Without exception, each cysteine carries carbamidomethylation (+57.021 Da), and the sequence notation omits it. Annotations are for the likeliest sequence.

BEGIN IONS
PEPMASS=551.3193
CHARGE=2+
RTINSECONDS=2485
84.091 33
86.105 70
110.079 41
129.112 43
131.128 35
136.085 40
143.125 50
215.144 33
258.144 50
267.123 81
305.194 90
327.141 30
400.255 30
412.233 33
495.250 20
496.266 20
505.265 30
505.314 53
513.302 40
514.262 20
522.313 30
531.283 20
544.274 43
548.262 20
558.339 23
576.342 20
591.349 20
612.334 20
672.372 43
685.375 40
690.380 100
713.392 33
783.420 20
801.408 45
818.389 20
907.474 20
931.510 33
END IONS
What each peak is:
m/z 305.194: y3
m/z 505.314: y5
m/z 576.342: y6
m/z 690.380: y7
m/z 931.510: y9
m/z 400.255: y4-H2O
m/z 558.339: y6-H2O
m/z 672.372: y7-H2O
m/z 801.408: y8-NH3
m/z 143.125: a2
m/z 258.144: internal SLG
Proposed peptide: AVLQNASLGTK
How sure: 99%
Competing matches: none
Modified residues: none
Error: +4.6 ppm
Explained intensity: 39%
Bond coverage: 5 of 10
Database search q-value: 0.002
Protein: NAD(P)H-hydrate epimerase (nnrE, A0ABD6QWT3)
Measured neutral mass: 1100.624 Da
Stretches of unproven order: A1-V2, L3-Q4, S7-L8, G9-K11

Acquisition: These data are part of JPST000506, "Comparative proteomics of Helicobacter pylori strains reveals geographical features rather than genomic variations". Conditions of this sample: organism: Helicobacter pylori. Digestion was done with trypsin.